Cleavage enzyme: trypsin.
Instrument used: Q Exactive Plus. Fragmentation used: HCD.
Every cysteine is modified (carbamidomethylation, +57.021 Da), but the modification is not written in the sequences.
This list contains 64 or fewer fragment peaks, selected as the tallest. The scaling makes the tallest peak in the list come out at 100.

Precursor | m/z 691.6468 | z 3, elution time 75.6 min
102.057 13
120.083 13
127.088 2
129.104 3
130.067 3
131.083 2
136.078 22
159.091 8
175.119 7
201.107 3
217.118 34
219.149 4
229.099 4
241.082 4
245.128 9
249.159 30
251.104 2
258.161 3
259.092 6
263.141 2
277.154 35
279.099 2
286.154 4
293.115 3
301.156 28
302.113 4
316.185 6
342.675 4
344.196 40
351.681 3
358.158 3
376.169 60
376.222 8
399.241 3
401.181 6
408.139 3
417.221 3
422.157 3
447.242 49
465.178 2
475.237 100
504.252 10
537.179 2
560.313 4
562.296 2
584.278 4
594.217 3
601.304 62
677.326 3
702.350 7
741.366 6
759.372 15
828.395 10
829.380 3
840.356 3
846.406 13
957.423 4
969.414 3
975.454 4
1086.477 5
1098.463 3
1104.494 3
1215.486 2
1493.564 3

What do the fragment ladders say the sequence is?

The precursor at m/z 691.6468 with charge 3+ has a neutral mass of 2071.919 Da.

Reading the y ions from the C-terminus, with water plus a proton (19.018) as the start:
y1 175.119: +156.101 = R
y3 417.221: +242.102 = a mass that would fit N + Q
y4 504.252: +87.031 = S
y5 601.304: +97.052 = P
y6 702.350: +101.046 = T
y7 759.372: +57.022 = G
y8 846.406: +87.034 = S
y9 975.454: +129.048 = E
y10 1104.494: +129.040 = E
The whole peptide (MH+) lies 968.43 above the last y ion, matching unidentified residues

Reading from the N-terminal end, the b series starts at a proton (1.007):
b2 277.154: +276.147 = a mass that would fit L/I + Y
b3 376.222: +99.068 = V
b4 562.296: +186.074 = W
b5 677.326: +115.030 = D

Between the cleavages of b 677.326 and y 1104.494, by the precursor mass: 292.11 = a mass that would fit E + Y

The steps fix <gap 276.147>VWD<gap 292.11>EESGTPS<gap 242.102>R, where a mass stands for residues that they leave open.

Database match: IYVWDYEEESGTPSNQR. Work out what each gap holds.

The gap of 276.147 is IY, calculated 276.147.
The gap of 292.11 is YE, calculated 292.106.
The gap of 242.102 is NQ, calculated 242.102.
The peptide's calculated mass is 2071.912 Da.

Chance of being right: 0.99
Peak annotations: 601.304 [y5], 277.154 [b2], 249.159 [a2], 301.156 [y5++], 136.078 [imm(Y)], 759.372 [y7], 846.406 [y8], 828.395 [y8-H2O], 504.252 [y4], 159.091 [imm(W)], 376.222 [b3], 175.119 [y1], 702.350 [y6], 259.092 [internal EE], 401.181 [internal VWD], 741.366 [y7-H2O], 1086.477 [y10-H2O], 286.154 [y2-NH3], 241.082 [internal EE-H2O], 975.454 [y9], 302.113 [internal WD], 584.278 [y5-NH3], 342.675 [y6-H2O++], 1104.494 [y10], 829.380 [y8-NH3], 293.115 [internal YE], 417.221 [y3], 422.157 [internal YEE], 408.139 [internal DYE], 351.681 [y6++], 840.356 [y14-H2O++], 677.326 [b5], 594.217 [internal WDYE], 251.104 [internal DY-CO], 562.296 [b4], 279.099 [internal DY], 465.178 [internal WDY], 263.141 [internal YV], 537.179 [internal DYEE]